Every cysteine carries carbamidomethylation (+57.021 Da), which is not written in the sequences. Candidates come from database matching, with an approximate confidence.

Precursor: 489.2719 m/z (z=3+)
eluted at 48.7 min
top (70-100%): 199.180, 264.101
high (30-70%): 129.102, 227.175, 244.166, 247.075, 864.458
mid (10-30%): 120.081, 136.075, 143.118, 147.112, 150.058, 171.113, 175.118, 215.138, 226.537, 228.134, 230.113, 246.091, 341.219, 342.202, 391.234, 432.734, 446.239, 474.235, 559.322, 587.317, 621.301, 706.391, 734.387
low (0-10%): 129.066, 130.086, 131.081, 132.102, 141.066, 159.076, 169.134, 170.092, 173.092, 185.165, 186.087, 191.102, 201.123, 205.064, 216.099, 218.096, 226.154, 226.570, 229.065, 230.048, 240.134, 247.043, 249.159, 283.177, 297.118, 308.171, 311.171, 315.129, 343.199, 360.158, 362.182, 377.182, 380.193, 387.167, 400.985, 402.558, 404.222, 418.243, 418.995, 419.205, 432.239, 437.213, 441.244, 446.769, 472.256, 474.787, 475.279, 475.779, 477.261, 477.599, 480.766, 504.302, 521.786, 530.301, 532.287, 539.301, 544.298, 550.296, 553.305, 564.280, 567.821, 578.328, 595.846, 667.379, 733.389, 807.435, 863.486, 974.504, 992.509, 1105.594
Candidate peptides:
* EIHGIKEGQLLGTA 0.99
Modified residues: none
Elemental formula: C64H108N18O21
Monoisotopic mass: 1464.7936 Da
Bond coverage: 8 of 13
Organism: Fervidobacterium pennivorans
Measured neutral mass: 1464.794 Da
Termini: one end was not made by the enzyme
Stretches of unproven order: E1-H3, K6-E7, L11-G12, T13-A14
Annotation: 864.458 [b8+], 432.734 [b8++], 230.113 [y3-H2O+], 215.138 [a2+], 550.296 [b5+], 173.092 [y2-H2O+], 380.193 [b3+], 362.182 [b3-H2O+], 191.102 [y2+], 807.435 [b7+], 532.287 [b5-H2O+], 419.205 [b4-H2O+], 437.213 [b4+], 544.298 [b10-H2O++], 553.305 [b10++], 404.222 [b7++], 343.199 [y4-H2O+], 1105.594 [b10+], 974.504 [b9-H2O+], 992.509 [b9+]

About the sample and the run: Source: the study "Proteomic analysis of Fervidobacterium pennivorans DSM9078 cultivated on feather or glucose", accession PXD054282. Taxon: Fervidobacterium pennivorans DSM 9078. Sample conditions: strain: DSM 9078; genome: CP003260. The sample was digested using trypsin. Measurements were performed with Orbitrap Exploris 480 as the instrument.